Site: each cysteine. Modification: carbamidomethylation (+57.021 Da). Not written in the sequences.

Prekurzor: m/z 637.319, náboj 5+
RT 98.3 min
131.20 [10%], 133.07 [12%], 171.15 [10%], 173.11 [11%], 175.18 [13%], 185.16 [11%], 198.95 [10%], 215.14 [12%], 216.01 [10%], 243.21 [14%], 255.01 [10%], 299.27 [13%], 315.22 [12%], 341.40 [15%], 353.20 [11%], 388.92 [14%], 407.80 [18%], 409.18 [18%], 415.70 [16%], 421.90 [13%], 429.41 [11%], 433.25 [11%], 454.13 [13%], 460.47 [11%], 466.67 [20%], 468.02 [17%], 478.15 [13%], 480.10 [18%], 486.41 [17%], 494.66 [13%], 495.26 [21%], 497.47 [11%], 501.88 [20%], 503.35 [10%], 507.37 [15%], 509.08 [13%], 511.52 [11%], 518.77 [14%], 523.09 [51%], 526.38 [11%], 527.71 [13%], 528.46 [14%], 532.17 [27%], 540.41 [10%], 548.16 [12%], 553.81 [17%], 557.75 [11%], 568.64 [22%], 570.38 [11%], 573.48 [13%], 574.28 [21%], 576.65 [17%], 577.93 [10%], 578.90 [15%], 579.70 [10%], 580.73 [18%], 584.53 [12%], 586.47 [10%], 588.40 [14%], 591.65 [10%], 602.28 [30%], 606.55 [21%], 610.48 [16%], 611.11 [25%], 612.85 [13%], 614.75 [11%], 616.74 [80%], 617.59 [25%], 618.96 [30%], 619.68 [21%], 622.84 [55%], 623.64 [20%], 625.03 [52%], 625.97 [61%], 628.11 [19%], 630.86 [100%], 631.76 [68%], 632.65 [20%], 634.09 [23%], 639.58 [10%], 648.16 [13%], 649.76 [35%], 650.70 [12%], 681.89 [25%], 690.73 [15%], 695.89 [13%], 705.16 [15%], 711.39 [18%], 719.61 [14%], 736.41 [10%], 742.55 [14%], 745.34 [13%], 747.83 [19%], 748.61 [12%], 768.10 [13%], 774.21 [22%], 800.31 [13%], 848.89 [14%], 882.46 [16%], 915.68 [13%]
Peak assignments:
882.46,y7+
243.21,b2+ +IE
215.14,a2+
745.34,b7+ or b14++
Peptide matches:
1. IESTQGEICSGTLIAQDIVLTAAHCVMHK (high, 90%)
PTMs: only the fixed ones; Calculated mass: 3181.5570 Da; Matched intensity: 3%; Observed mass: 3181.559 Da; Residues the ladder does not order: I1-E2, S3-A22, A23-K29

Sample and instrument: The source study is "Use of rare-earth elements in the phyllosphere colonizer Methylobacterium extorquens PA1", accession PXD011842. Sample from Methylorubrum extorquens PA1. The sample: strain: PA1; material: bacterial cells; setting: in planta (Arabidopsis thaliana phyllosphere). Proteins were cut into peptides with trypsin. The instrument in this experiment was Orbitrap Fusion; ions were fragmented by HCD. Low-resolution MS/MS; allow 0.5 m/z on fragment masses.